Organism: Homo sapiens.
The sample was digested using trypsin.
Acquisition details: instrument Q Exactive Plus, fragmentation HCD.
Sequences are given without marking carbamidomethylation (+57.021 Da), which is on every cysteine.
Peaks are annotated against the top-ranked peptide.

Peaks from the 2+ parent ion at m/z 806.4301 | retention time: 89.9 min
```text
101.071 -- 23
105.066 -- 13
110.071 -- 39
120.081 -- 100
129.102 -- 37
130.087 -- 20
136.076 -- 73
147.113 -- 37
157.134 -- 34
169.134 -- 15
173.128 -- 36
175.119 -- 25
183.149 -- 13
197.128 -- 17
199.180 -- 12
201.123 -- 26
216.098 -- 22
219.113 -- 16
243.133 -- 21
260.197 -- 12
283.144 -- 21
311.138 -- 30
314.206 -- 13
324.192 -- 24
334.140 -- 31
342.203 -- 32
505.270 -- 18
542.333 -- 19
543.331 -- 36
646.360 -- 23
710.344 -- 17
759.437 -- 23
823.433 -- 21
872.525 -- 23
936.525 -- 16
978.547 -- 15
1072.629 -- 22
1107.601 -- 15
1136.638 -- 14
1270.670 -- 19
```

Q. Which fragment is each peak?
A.
175.119 y_1 +R
710.344 y_6
823.433 y_7 +L
936.525 y_8 +L
1136.638 y_10 +SL
219.113 b_2 +FA
334.140 b_3 +D
759.437 y_7-CH4SO
872.525 y_8-CH4SO
1072.629 y_10-CH4SO
314.206 internal-SLL
120.081 immonium F

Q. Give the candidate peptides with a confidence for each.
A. FADAASLLLSLM(ox)TSR
Probability correct: 0.90